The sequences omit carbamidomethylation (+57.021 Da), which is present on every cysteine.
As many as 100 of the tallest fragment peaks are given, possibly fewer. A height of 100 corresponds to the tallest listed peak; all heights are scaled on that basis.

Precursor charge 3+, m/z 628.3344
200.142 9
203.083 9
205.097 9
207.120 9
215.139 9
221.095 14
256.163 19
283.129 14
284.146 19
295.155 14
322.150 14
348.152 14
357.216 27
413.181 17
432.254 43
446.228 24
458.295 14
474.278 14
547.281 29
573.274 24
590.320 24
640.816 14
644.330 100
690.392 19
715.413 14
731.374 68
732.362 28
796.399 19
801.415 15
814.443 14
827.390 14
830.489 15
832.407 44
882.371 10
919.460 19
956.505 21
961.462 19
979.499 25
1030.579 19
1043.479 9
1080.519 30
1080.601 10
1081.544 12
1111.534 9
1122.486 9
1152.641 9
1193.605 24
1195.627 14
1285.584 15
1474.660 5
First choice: AAITGYILTFTSPDGTVR (99%)
Chemical formula: C85H135N21O27 | Monoisotopic mass: 1881.9836 Da | Share of listed intensity explained: 47% | Bond coverage: 10 of 17 | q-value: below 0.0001 | Neutral mass: 1881.981 Da
Peaks accounted for: y4 = 432.254, y5 = 547.281, y6 = 644.330, y7 = 731.374, y8 = 832.407, y9 = 979.499, y10 = 1080.519, y11 = 1193.605, b3 = 256.163, b4 = 357.216, b7 = 690.392, b11 = 1152.641, y9-18 = 961.462, IT internal = 215.139

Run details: The sample was prepared from Oncorhynchus mykiss. Sample details: material: posterior intestinal mucosa; treatment: mock exposure (sterile tryptic soya broth); time: 3 days post exposure; extract: FASP tryptic digest. Peptides were generated by digestion with trypsin. Data acquired on TripleTOF 5600.